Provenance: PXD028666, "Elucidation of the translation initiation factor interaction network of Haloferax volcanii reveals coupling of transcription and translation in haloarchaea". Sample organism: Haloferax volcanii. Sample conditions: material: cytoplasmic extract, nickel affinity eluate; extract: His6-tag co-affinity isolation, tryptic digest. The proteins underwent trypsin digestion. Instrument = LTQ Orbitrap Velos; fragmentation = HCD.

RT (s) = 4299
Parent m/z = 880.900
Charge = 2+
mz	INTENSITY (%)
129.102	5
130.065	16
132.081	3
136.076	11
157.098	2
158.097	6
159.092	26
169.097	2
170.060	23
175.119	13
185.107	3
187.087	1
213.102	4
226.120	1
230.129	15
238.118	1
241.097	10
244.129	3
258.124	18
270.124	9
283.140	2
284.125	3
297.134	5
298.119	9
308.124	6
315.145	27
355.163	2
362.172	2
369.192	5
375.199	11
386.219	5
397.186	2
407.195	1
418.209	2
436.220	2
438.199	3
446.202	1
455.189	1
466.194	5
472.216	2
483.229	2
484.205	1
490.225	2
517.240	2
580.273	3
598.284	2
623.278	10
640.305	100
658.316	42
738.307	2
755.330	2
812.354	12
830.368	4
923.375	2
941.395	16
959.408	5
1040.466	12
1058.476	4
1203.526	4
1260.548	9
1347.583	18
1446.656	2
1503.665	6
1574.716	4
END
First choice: WAGVSGYVEGDPAD[-18.0106]AER
Assignment confidence: probable, 85%
Close rivals: none of these, unlikely, 15%
Modifications: dehydration on D14
Formula: C77H109N21O27
Intensity explained: 67%
Bond coverage: 14 of 16
Order not fixed by the main ion series: P12-A13, A15-E16
Ion assignments:
- 640.305: y6
- 315.145: b3
- 159.092: Imm-W
- 258.124: b2
- 1347.583: y13
- 941.395: y9
- 230.129: a2
- 175.119: y1
- 1040.466: y10
- 812.354: y8
- 375.199: y3
- 136.076: Imm-Y
- 623.278: y6-NH3
- 1260.548: y12
- 1503.665: y15
- 308.124: internal SGY
- 129.102: internal GV-CO
- 466.194: internal PAD[-18.0106]AE
- 297.134: b3-H2O
- 1203.526: y11
- 1574.716: y16
- 284.125: internal DPA
- 244.129: internal GVS
- 755.330: y7
- 1446.656: y14
- 472.216: y4
- 169.097: internal PA
- 157.098: internal GV
- 738.307: y7-NH3
- 226.120: internal GVS-H2O
- 407.195: internal VSGY
- 455.189: y4-NH3